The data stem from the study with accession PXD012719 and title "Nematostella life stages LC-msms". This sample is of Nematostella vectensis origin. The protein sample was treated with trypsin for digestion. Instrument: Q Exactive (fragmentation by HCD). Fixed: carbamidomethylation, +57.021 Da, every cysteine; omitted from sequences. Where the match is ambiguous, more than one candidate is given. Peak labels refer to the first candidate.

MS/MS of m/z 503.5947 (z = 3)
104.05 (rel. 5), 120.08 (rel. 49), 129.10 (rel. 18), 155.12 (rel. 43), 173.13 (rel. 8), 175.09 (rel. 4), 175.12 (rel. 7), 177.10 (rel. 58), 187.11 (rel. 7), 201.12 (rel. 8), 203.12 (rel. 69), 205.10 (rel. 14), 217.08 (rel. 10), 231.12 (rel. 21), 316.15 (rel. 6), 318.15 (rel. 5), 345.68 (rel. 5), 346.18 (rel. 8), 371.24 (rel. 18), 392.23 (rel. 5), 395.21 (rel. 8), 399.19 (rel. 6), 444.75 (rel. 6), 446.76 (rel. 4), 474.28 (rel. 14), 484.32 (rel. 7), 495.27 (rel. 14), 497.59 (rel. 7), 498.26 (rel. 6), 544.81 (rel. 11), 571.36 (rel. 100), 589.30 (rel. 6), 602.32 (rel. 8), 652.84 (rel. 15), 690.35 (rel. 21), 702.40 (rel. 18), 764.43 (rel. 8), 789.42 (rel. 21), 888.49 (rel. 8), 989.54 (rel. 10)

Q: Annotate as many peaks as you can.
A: y1 (175.12), y3 (346.18), y4 (474.28), y5 (589.30), y6 (690.35), y6²⁺ (345.68), y7 (789.42), y7²⁺ (395.21), y8 (888.49), y8²⁺ (444.75), y9 (989.54), y9²⁺ (495.27), y10²⁺ (544.81), y11²⁺ (602.32), y12²⁺ (652.84), b2 (205.10), a2 (177.10), precursor-H2O³⁺ (497.59), int VT-CO (173.13), int VT (201.12), int TD (217.08), int TDV (316.15), imm(F) (120.08)

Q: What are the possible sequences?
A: GFTDVTVVTDKGNR
Match probability: 99%
Next best: none found

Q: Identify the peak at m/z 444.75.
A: At m/z 444.75 the ion is y8²⁺, which denotes the last 8 residues (VVTDKGNR), charge 2+.

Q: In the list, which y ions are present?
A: y1, y3, y4, y5, y6, y7, y8, y9, y10, y11 and y12.

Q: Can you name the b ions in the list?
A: b2.